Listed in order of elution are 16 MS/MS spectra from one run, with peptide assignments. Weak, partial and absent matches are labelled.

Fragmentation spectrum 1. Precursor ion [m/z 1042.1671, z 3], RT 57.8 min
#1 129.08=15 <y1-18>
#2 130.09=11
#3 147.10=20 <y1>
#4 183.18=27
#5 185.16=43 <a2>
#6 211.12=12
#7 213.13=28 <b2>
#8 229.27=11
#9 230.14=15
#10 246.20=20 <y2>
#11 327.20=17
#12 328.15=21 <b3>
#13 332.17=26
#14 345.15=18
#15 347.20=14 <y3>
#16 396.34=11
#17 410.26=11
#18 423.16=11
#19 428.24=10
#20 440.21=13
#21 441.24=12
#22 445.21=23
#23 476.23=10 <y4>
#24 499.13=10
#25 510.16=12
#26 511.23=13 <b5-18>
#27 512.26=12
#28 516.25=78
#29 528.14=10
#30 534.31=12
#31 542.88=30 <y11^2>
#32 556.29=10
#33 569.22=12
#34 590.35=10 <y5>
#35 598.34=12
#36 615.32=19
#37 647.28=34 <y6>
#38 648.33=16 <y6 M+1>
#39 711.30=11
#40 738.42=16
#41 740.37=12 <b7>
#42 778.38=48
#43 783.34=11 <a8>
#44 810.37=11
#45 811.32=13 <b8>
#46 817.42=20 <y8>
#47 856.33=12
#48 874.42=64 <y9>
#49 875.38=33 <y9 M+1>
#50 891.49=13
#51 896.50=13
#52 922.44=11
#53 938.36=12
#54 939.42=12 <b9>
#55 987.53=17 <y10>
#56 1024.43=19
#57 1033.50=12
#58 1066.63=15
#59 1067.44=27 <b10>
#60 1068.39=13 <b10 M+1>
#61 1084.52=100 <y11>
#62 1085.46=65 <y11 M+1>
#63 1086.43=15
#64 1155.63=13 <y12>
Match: IVDSNN(-17.03)NAQQNNTQTQDTAPLGGLGNETVK - speculative; IVDSNNN(-17.03)AQQNNTQTQDTAPLGGLGNETVK - speculative; IVDSN(-17.03)NNAQQNNTQTQDTAPLGGLGNETVK - speculative; IVDSNNNAQ(-17.03)QNNTQTQDTAPLGGLGNETVK - speculative
The fragments leave the site open.

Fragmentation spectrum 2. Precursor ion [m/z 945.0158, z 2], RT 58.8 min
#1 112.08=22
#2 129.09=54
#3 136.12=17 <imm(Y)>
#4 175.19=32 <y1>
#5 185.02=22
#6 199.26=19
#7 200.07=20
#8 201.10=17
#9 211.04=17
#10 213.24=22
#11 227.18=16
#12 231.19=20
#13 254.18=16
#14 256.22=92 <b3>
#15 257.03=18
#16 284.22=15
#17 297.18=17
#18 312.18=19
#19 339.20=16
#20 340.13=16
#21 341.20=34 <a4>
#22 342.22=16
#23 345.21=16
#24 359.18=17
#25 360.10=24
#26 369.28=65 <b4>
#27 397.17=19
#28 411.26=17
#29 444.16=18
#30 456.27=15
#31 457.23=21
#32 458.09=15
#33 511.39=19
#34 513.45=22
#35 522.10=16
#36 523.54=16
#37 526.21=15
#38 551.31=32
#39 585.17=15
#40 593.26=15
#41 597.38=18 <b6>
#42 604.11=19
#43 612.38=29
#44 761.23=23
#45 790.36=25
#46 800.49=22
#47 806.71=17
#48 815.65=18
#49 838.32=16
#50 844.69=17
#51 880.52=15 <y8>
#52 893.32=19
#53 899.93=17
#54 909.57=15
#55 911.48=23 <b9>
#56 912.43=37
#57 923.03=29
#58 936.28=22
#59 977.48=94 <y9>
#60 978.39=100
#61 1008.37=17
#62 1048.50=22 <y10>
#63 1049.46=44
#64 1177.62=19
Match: AAIILDDKAPASTPSVYR isolated at M+1 - fair

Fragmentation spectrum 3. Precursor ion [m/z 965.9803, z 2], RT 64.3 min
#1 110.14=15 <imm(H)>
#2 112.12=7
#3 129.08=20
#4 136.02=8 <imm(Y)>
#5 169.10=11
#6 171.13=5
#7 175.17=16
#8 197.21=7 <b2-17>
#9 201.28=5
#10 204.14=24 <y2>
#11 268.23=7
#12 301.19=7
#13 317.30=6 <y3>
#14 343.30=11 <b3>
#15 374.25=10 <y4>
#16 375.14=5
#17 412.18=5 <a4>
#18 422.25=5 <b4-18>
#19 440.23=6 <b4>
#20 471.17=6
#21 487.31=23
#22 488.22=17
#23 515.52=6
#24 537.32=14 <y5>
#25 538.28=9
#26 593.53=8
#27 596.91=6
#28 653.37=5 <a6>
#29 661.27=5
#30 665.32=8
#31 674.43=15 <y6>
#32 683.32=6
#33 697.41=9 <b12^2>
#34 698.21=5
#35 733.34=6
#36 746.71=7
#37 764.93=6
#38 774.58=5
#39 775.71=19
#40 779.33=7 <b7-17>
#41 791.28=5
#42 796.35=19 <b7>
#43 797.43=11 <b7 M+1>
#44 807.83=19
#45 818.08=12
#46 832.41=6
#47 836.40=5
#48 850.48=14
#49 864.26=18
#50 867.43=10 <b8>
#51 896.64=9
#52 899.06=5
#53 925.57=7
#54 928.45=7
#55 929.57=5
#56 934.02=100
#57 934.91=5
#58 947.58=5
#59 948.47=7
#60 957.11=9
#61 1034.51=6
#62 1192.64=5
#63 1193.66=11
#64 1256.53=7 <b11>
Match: GREPQLDAM(+15.99)LEHYGIKG isolated at M+1 - firm
Elemental formula: C83H132N24O27S; Order not fixed by the main ion series: G1-E3, Q5-D7, M9-E11, K16-G17

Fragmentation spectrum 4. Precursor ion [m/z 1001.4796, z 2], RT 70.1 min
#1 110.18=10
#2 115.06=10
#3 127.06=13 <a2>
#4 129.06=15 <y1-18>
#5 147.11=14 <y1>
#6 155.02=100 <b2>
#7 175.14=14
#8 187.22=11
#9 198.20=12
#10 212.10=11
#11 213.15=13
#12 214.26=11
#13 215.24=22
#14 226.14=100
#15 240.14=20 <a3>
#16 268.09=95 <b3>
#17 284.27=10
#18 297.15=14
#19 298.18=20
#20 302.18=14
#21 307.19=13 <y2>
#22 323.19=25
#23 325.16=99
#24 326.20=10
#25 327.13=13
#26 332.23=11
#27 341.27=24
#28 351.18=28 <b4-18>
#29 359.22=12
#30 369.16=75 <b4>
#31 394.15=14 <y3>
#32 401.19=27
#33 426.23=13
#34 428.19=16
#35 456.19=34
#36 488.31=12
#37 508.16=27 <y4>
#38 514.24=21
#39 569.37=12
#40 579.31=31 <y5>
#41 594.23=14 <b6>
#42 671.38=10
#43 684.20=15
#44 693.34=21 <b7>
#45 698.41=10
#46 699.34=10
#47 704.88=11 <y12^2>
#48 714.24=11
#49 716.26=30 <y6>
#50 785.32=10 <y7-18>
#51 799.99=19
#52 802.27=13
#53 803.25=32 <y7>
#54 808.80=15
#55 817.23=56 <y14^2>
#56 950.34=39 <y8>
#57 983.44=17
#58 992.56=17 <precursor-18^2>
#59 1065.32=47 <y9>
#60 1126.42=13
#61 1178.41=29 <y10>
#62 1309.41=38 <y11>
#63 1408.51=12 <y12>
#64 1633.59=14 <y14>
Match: (+26.02)-AGLTPQVMIDFSHANSC(+57.02)K - good
Order not fixed by the main ion series: A1-G2, P5-Q6

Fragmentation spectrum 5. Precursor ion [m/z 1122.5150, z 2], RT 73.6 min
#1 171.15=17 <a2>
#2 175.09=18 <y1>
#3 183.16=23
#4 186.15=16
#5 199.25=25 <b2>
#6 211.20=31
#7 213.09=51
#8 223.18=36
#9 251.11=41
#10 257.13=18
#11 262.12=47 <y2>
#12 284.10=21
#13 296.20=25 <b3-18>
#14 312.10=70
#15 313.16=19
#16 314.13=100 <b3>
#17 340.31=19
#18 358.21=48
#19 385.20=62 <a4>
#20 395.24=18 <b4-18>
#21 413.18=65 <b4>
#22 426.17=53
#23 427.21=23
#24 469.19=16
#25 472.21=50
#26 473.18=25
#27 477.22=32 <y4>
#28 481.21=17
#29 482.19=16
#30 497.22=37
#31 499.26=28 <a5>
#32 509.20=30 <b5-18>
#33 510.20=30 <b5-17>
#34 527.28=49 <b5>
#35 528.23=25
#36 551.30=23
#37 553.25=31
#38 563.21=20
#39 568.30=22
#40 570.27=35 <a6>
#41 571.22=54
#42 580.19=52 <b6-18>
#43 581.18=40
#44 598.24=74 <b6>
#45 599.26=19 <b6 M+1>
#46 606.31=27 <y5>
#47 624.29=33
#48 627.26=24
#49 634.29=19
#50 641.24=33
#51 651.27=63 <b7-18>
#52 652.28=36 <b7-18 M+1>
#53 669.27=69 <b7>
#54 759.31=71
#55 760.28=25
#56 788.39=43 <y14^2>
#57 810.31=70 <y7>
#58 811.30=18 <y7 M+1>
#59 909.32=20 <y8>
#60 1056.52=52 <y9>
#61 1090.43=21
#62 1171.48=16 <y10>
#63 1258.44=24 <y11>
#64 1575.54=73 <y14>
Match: TPDVNAAPGYSN(+0.98)FVGFETNSR - tentative

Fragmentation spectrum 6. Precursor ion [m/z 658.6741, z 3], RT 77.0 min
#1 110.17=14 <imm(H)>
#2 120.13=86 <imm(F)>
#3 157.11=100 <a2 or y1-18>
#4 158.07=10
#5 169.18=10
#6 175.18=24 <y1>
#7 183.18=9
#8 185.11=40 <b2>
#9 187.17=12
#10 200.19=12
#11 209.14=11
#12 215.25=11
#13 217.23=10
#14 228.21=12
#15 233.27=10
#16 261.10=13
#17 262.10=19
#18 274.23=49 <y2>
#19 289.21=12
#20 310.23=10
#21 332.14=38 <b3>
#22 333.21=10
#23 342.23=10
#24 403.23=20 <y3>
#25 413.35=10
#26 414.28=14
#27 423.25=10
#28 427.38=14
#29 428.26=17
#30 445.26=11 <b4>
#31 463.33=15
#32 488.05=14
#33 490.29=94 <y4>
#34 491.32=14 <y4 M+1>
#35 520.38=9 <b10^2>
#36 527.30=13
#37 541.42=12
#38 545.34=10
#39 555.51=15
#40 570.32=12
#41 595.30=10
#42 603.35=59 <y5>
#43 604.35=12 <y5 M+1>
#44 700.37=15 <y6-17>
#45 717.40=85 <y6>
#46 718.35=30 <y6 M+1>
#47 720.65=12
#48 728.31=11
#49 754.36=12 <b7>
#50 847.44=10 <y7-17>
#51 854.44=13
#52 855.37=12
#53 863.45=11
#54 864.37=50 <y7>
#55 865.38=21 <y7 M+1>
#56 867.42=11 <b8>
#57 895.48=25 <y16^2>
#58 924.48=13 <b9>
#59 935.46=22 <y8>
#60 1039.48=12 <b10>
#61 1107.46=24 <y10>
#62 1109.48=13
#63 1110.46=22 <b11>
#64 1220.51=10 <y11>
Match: AIM(+15.99)IAHTLGN(+0.98)AFNLSEVR - firm
Elemental formula: C86H140N24O27S; Order not fixed by the main ion series: A1-I2, A5-T7

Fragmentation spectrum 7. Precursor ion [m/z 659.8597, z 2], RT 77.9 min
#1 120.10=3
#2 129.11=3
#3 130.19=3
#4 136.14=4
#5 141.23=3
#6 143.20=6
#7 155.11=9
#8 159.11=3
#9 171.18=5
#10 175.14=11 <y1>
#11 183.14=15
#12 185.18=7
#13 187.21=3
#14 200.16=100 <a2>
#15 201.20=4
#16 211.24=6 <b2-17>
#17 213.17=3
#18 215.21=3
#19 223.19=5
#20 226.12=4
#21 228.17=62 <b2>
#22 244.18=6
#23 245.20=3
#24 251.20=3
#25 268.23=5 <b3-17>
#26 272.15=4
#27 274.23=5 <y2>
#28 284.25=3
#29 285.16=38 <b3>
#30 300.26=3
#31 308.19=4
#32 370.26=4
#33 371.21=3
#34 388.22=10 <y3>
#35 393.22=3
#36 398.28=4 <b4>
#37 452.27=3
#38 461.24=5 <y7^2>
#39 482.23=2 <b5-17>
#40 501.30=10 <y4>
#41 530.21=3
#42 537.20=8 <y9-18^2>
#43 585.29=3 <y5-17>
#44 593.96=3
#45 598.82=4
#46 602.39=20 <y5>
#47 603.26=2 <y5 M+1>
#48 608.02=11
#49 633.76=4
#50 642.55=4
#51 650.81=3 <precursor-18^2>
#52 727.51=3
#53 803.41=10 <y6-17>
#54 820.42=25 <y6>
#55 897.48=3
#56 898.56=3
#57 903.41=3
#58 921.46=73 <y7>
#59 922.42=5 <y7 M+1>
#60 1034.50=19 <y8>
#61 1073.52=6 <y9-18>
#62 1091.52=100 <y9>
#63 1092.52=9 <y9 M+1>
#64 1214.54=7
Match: NLGLTW(+31.99)TLNVR - good
Elemental formula: C58H95N17O18; Order not fixed by the main ion series: N1-L2

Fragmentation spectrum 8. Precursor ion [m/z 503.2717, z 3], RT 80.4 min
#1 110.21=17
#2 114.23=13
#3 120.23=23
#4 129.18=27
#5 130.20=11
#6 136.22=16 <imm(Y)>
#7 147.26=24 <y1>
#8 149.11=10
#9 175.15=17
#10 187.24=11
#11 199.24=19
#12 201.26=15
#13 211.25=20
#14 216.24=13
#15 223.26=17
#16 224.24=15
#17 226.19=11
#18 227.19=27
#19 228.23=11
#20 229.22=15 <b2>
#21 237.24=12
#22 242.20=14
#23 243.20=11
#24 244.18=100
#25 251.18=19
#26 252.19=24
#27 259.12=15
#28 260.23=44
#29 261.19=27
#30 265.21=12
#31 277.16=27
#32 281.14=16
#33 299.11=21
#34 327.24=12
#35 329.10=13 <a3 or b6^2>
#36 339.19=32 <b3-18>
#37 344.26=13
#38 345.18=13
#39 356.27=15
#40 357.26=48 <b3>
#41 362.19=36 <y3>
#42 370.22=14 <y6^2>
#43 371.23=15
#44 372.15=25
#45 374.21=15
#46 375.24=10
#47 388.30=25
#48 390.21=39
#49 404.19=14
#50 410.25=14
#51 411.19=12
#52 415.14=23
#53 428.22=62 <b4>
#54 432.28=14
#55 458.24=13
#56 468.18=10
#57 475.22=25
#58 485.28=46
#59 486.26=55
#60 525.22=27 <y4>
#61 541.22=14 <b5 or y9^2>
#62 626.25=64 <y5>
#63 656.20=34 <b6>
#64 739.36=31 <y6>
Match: (+42.01)-VSQALDILTYTNK - good
Elemental formula: C67H110N16O23; Order not fixed by the main ion series: V1-S2, L5-D6, T11-N12

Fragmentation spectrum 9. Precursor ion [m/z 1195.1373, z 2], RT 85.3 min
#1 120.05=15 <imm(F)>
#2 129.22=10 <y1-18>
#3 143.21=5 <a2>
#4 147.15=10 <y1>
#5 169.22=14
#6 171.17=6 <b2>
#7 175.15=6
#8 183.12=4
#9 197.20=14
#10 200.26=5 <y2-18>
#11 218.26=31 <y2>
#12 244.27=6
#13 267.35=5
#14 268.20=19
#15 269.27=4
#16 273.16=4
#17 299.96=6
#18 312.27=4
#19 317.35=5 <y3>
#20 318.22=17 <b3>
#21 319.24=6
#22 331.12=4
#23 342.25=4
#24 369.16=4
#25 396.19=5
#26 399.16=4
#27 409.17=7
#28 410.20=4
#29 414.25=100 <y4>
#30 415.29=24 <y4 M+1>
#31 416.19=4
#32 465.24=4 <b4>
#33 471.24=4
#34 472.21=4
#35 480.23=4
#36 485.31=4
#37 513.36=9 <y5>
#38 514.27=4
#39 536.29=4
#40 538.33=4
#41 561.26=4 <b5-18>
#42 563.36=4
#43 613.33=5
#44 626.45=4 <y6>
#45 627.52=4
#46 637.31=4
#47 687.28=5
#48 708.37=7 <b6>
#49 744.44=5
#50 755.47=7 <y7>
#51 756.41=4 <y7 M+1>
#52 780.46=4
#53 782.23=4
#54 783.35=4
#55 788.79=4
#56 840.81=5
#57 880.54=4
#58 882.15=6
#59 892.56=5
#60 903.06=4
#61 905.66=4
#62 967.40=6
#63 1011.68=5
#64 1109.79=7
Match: AVFFNEGQLADADRVELVPVAK isolated at M+1 - firm
Elemental formula: C108H170N28O33; Order not fixed by the main ion series: A1-V2, N5-E6, G7-V15

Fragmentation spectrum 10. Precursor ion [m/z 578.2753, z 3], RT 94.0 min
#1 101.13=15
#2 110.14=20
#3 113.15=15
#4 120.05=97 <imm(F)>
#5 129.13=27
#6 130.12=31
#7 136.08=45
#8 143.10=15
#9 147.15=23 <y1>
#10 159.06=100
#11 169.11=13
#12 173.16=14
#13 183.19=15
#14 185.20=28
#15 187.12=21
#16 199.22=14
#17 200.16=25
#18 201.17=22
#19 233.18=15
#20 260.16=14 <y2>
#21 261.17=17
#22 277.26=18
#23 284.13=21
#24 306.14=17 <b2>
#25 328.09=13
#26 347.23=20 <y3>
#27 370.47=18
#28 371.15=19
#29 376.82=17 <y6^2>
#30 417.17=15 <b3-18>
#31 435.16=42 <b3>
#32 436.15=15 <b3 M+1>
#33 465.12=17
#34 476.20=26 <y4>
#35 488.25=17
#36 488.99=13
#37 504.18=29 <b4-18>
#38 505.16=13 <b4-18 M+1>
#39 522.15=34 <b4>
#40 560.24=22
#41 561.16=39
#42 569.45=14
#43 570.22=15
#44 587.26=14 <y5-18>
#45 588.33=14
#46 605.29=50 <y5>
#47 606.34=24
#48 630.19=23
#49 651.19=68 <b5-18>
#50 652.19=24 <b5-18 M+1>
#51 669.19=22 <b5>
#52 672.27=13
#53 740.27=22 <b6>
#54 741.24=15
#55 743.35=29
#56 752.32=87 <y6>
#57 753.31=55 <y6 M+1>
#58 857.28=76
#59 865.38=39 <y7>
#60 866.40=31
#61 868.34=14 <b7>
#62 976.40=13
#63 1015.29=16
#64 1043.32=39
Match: (+57.02)-M(+15.99)TESFAQLFEESLK - fair

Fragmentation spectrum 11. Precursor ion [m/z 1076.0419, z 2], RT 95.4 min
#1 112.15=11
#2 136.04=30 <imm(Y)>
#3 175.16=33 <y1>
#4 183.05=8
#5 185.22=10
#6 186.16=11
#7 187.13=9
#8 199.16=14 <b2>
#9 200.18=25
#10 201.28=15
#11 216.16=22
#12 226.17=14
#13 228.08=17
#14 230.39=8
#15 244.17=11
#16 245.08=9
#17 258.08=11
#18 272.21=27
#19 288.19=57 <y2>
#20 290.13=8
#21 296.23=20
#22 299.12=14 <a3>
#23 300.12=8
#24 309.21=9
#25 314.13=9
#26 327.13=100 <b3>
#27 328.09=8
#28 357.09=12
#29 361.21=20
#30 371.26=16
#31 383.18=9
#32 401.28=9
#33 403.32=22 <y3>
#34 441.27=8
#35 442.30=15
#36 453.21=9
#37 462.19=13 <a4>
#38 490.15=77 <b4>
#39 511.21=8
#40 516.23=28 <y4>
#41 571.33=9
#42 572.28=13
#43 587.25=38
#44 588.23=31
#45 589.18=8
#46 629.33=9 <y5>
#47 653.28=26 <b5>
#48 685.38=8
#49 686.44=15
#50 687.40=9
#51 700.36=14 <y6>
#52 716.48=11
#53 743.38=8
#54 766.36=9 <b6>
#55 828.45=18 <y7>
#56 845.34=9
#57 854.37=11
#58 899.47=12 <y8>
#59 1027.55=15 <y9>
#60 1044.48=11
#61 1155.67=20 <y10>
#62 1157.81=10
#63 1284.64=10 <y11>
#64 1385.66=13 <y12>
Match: (+26.02)-DGQYYLTEQQAQAILDLR - good
Order not fixed by the main ion series: D1-G2

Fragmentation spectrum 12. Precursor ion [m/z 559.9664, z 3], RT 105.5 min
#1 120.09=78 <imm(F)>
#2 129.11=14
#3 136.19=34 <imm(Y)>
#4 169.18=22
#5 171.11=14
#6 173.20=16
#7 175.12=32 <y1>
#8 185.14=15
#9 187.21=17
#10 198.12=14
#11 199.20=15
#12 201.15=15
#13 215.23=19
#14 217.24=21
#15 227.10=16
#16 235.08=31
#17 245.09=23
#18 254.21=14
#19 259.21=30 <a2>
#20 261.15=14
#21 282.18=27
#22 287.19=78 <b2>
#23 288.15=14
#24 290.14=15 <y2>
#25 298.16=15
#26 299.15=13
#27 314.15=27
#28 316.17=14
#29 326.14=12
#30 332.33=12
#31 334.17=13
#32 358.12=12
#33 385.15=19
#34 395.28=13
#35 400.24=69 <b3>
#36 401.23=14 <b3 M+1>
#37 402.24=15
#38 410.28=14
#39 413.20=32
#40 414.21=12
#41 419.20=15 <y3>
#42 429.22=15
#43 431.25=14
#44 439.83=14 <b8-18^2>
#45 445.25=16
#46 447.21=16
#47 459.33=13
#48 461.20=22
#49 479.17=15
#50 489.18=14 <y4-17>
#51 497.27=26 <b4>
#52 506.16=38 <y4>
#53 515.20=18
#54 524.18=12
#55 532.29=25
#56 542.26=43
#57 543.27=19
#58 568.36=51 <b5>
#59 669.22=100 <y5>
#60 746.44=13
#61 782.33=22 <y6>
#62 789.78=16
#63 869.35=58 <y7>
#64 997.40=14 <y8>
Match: (+26.02)-LFIPAIQSIYSEDR - good
Order not fixed by the main ion series: L1-F2

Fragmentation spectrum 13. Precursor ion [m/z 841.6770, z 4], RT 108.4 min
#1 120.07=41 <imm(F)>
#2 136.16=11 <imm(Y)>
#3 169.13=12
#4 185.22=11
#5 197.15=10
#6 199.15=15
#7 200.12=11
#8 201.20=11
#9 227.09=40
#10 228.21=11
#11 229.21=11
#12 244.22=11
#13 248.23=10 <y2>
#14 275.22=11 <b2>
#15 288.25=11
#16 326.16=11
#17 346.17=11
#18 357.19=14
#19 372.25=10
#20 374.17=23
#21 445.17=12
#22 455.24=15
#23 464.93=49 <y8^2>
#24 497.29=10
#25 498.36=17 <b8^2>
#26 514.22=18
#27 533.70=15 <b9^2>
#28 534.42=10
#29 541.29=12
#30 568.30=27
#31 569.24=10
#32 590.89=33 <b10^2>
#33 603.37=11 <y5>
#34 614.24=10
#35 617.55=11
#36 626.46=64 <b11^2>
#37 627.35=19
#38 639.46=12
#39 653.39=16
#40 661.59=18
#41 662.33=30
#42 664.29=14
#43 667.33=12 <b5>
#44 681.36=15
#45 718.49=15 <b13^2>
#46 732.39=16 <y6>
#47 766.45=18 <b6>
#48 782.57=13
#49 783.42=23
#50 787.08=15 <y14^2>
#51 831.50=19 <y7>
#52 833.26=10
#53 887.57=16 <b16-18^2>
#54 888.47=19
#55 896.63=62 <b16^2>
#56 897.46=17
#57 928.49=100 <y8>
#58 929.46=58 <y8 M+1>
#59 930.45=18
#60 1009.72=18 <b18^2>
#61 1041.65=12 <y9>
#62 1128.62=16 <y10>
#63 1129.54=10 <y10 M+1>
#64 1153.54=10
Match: HHQTYVNN(+0.98)ANAALENLPEFASLPVEELITK - tentative; HHQTYVN(+0.98)NANAALENLPEFASLPVEELITK - tentative
The fragments leave the site open.

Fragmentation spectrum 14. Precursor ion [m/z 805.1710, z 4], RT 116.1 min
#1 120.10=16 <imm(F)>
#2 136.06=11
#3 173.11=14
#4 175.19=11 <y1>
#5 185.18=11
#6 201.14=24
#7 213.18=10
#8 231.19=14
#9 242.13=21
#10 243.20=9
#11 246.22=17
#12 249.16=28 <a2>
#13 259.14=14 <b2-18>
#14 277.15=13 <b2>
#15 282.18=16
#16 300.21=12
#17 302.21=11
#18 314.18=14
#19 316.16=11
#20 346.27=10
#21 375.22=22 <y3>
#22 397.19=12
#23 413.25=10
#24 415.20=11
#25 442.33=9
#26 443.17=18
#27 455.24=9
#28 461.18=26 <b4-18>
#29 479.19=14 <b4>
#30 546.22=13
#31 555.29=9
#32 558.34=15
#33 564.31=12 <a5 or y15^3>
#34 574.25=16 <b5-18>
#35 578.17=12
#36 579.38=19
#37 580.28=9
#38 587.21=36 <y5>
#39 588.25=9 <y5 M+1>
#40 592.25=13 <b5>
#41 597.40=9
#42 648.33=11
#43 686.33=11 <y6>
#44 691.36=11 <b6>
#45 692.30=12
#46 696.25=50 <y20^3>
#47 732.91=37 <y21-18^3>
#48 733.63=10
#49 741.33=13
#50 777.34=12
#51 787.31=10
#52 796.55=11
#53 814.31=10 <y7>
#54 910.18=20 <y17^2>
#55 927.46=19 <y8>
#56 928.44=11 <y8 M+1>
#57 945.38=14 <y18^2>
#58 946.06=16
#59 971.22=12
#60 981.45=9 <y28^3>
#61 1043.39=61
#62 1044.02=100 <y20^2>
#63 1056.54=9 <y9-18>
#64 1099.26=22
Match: EFSDIVSLLQPVAGAHSAIAHFLQVPN(+0.98)AER - good
Elemental formula: C145H225N39O44; Order not fixed by the main ion series: E1-F2, S3-D4, S7-Q10, P11-V12, G14-F22, P26-N27, A28-E29

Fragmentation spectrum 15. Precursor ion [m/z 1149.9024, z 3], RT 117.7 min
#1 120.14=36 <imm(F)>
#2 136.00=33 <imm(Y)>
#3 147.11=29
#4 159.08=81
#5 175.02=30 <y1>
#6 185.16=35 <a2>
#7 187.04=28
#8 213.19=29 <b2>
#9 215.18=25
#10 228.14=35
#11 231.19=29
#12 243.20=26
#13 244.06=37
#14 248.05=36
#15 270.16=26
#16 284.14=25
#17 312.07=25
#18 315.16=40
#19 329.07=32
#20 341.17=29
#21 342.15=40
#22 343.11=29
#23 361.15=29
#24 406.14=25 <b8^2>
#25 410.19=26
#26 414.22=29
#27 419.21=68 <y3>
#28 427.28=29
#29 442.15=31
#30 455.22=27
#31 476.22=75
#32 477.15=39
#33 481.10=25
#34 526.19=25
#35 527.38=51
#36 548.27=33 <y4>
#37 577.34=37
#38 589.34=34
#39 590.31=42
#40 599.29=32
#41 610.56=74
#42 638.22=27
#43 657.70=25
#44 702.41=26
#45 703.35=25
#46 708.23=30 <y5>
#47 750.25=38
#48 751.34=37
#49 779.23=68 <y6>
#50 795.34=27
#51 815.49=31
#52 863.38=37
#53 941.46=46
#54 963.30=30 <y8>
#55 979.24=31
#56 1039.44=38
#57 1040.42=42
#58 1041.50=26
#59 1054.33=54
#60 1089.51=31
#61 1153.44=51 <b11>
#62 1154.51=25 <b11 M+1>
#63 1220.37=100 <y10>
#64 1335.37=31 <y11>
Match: IVPAATEETLQLVADQLGVYDPC(+57.02)AIAC(+57.02)EPFR isolated at M+1 - good
Elemental formula: C152H240N38O49S2; Order not fixed by the main ion series: I1-V2, P3-E8, T9-Q11, L12-Y20, P22-C23, A24-I25, P29-F30

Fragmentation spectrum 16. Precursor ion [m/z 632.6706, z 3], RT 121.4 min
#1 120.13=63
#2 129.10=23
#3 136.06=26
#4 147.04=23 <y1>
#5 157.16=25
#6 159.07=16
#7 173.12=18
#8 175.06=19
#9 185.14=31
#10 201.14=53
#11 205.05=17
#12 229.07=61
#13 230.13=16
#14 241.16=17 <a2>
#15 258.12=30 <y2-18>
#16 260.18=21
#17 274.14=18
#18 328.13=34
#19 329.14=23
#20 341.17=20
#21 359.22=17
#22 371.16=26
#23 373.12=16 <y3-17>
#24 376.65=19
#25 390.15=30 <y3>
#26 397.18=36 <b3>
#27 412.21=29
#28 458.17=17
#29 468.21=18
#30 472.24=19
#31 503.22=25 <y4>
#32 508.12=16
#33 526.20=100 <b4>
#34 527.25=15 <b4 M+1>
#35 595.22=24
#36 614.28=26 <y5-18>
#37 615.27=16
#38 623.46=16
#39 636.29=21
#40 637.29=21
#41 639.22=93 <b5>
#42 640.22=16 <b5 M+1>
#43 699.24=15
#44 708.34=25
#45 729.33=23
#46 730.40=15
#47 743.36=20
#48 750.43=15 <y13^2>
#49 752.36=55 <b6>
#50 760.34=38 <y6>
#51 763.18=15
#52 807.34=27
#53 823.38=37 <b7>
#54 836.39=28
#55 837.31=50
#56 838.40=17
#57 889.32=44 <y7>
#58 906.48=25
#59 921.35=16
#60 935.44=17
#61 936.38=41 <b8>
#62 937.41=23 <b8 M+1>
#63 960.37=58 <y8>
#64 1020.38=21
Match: (+26.02)-ELQEIIAIAEQELNEK - good
Order not fixed by the main ion series: E1-Q3, Q11-E12, N14-E15

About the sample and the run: Biological source: Salmonella phage SPN3US. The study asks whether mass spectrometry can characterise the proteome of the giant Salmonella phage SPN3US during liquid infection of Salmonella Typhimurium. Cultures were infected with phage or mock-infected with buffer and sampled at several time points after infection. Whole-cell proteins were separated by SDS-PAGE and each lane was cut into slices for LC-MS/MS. Recorded for this sample: material: cells; medium: M9CA medium with glucose. Enzymatic digestion was performed using trypsin. MS used: Orbitrap Fusion Lumos. Fragment m/z values are accurate only to about 0.5.